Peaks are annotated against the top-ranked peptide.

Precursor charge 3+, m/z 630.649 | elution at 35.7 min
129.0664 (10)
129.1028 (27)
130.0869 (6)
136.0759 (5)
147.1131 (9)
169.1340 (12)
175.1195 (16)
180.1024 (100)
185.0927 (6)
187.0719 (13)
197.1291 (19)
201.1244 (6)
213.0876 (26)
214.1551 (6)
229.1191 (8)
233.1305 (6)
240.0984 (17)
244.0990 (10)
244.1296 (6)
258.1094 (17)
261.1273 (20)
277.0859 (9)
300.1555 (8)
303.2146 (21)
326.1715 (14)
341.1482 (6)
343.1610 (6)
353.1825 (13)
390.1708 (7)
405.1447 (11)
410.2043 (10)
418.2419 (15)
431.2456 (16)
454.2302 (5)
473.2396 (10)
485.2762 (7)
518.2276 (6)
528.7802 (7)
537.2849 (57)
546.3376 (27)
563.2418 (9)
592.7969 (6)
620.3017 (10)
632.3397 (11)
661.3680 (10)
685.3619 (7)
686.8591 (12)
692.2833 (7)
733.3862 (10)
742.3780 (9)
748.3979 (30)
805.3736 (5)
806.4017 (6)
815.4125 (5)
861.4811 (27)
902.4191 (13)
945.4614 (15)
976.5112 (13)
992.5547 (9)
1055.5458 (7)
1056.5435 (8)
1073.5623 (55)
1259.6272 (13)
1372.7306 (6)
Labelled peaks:
  147.1131 y1
  303.2146 y2
  418.2419 y3
  546.3376 y4
  661.3680 y5
  748.3979 y6
  861.4811 y7
  431.2456 y7^2
  976.5112 y8
  1073.5623 y9
  537.2849 y9^2
  1259.6272 y11
  686.8591 y12^2
  815.4125 y14^2
  261.1273 b2
  390.1708 b3
  518.2276 b4
  129.1028 y1-H2O
  130.0869 y1-NH3
  1055.5458 y9-H2O
  1056.5435 y9-NH3
  592.7969 y10-H2O^2
  742.3780 y13-NH3^2
  806.4017 y14-H2O^2
  197.1291 b2-CH4SO
  326.1715 b3-CH4SO
  454.2302 b4-CH4SO
  233.1305 a2
  185.0927 int. PD-CO
  187.0719 int. GE
  201.1244 int. LS
  213.0876 int. PD
  229.1191 int. DL
  240.0984 int. EQ-H2O
  244.1296 int. DK
  258.1094 int. EQ
  277.0859 int. M(ox)E
  300.1555 int. LGE
  405.1447 int. M(ox)EQ
Candidate peptides:
  LM(ox)EQLGEPDLSDKDRK, probability 99%
Modifications: oxidation on M2; Chemical formula: C78H132N22O30S; Monoisotopic mass: 1888.9200 Da; Share of listed intensity explained: 65%; Bonds covered: 13 of 15; Protein match: Acetyl-CoA carboxylase 2 (ACACB, O00763); Protein's organism: Homo sapiens; Observed mass: 1888.925 Da

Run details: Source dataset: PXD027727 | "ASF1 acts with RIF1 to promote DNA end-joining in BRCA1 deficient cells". The sample under study is from Homo sapiens. Sample details: strain: HEK293T; material: cells; genotype: SFB tag knock-in at endogenous RIF1 N-terminus; treatment: bait: SFB-RIF1; extract: soluble fraction, tandem affinity purification. Proteins were cut into peptides with trypsin. The fragmentation method was HCD, and the measurements were made on Q Exactive HF.